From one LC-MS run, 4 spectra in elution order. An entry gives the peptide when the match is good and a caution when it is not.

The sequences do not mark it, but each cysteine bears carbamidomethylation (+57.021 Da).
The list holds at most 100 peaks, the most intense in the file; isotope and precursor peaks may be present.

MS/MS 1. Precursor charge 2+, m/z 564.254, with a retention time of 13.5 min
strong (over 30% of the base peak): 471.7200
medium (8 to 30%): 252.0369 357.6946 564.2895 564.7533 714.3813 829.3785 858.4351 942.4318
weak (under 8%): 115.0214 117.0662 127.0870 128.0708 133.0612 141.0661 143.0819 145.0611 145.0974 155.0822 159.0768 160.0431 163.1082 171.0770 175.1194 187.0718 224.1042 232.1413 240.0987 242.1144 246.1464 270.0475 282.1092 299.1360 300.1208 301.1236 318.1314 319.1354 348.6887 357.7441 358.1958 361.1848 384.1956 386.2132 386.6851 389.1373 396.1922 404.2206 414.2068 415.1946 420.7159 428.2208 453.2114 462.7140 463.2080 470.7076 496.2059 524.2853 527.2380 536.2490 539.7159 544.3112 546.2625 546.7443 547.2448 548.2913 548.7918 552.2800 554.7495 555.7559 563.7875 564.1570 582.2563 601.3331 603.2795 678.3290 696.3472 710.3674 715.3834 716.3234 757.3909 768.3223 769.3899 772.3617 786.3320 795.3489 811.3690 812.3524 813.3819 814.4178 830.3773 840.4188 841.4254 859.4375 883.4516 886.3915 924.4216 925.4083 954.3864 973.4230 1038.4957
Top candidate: GPSGP[Oxidation]P[Oxidation]GP[Oxidation]DGNK, weak
What each peak is: y5 (546.2625), y6 (603.2795), y7 (716.3234), y8 (829.3785), y8²⁺ (415.1946), y9 (886.3915), y10 (973.4230), b2 (155.0822), b3 (242.1144), b4 (299.1360), b7 (582.2563), y8-H2O (811.3690), y8-NH3 (812.3524), y11-NH3²⁺ (527.2380), b3-H2O (224.1042), a2 (127.0870), y8 isotope (830.3773)

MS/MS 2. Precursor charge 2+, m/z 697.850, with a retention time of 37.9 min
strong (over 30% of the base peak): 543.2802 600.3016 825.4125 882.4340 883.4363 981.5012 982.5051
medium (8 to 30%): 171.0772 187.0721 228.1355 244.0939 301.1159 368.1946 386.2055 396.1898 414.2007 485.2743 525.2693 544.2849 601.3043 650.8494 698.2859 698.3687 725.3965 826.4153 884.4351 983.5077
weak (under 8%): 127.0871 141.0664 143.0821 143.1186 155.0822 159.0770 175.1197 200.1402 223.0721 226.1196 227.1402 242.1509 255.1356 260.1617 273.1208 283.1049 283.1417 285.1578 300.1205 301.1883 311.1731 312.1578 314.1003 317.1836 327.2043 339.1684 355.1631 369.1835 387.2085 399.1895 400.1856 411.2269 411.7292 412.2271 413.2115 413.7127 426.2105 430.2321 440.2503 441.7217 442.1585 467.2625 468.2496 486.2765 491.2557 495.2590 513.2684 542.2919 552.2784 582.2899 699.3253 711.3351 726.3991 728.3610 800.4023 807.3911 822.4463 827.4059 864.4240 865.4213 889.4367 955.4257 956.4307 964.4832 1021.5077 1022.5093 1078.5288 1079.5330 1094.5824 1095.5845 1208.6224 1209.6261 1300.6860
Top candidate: GEGGIVGPQGP[Oxidation]P[Oxidation]GP[Oxidation]K, moderate
What each peak is: y2 (260.1617), y3 (317.1836), y4 (430.2321), y5 (543.2802), y6 (600.3016), y7 (728.3610), y8 (825.4125), y8²⁺ (413.2115), y9 (882.4340), y9²⁺ (441.7217), y10 (981.5012), y10²⁺ (491.2557), y11 (1094.5824), y13 (1208.6224), b2 (187.0721), b3 (244.0939), b4 (301.1159), b5 (414.2007), b6 (513.2684), b12 (1078.5288), y2-H2O (242.1509), y7-NH3 (711.3351), y10-NH3 (964.4832), b4-H2O (283.1049), b5-H2O (396.1898), b6-H2O (495.2590), b7-H2O (552.2784), a2 (159.0770), a4 (273.1208), a5 (386.2055), a6 (485.2743), GP-CO internal (127.0871), GP[Oxidation]-CO internal (143.0821), GP internal (155.0822), GP[Oxidation] internal (171.0772), PQ internal (226.1196), GGI internal (228.1355), GPQ internal (283.1417), GGIV internal (327.2043), a5 isotope (387.2085), y8²⁺ isotope (413.7127), a6 isotope (486.2765), y5 isotope (544.2849), y6 isotope (601.3043), y8 isotope (826.4153), y9 isotope (883.4363), y9 2nd isotope (884.4351), y10 isotope (982.5051), y10 2nd isotope (983.5077), b12 isotope (1079.5330), y11 isotope (1095.5845), y13 isotope (1209.6261)

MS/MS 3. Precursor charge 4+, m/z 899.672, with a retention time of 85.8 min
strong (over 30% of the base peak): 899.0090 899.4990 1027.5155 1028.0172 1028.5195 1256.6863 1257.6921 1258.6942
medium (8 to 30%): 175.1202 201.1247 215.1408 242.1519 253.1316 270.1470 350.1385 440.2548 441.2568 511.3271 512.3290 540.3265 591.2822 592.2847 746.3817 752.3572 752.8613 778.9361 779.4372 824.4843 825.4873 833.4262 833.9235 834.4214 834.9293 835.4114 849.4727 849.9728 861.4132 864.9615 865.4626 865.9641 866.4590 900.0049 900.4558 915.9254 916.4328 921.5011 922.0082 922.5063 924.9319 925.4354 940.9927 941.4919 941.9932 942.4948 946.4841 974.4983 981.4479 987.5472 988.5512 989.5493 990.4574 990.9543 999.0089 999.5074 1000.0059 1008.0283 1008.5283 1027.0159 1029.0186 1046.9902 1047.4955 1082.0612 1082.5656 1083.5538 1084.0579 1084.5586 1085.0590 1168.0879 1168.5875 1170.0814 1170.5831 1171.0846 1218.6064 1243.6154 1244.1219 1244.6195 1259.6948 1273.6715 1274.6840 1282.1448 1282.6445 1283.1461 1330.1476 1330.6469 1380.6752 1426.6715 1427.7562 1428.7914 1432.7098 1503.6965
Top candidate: DIASTPHELYRN[Deamidated]DYATMLPDSTEIDQDTINR, weak
What each peak is: y1 (175.1202), y6 (746.3817), y7 (861.4132), y8 (974.4983), y13 (1503.6965), y13²⁺ (752.3572), b16²⁺ (924.9319), b17²⁺ (990.4574), b18²⁺ (1046.9902), b9-H2O (946.4841), b12-H2O (1380.6752), b16-H2O²⁺ (915.9254), b17-H2O²⁺ (981.4479), a2 (201.1247), y13²⁺ isotope (752.8613), b16-H2O²⁺ isotope (916.4328), b16²⁺ isotope (925.4354), b17²⁺ isotope (990.9543), b18²⁺ isotope (1047.4955)

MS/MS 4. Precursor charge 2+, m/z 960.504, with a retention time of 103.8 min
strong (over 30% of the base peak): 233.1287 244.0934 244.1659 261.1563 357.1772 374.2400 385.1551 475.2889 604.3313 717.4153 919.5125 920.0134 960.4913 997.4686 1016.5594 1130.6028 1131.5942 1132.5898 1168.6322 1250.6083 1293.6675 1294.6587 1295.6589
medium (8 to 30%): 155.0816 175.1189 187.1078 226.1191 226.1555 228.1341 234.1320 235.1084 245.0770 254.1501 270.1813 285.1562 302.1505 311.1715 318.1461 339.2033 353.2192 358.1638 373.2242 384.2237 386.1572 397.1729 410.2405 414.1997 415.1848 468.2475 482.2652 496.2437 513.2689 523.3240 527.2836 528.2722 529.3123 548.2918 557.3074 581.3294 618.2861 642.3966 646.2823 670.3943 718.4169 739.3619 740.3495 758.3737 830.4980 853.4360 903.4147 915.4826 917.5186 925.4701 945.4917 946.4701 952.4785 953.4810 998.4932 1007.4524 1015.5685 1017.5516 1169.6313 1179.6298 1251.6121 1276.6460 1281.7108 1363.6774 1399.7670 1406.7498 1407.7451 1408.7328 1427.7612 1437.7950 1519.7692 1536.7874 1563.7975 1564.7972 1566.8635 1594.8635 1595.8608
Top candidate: VGLNELYN[Deamidated]GQ[Deamidated]ILETIGGK, strong
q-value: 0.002
Taxon: Homo sapiens
What each peak is: y3 (261.1563), y4 (374.2400), y5 (475.2889), y6 (604.3313), y7 (717.4153), y8 (830.4980), y10 (1016.5594), y11 (1131.5942), y12 (1294.6587), y13 (1407.7451), y14 (1536.7874), b3 (270.1813), b4 (384.2237), b5 (513.2689), y2-NH3 (187.1078), y12-H2O (1276.6460), y14-NH3 (1519.7692), b5-NH3 (496.2437), IGG internal (228.1341), GLN internal (285.1562), LNE internal (357.1772), GLNE internal (414.1997), N[Deamidated]GQ[Deamidated]I internal (415.1848), y7 isotope (718.4169), y11 isotope (1132.5898), y12 isotope (1295.6589)

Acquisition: Species of origin: Homo sapiens. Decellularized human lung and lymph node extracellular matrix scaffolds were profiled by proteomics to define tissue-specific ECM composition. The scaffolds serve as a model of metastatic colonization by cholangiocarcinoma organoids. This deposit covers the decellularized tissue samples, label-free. The sample: material: decellularized lung tissue. enzyme=trypsin. Data were collected with HCD fragmentation on Orbitrap Fusion Lumos.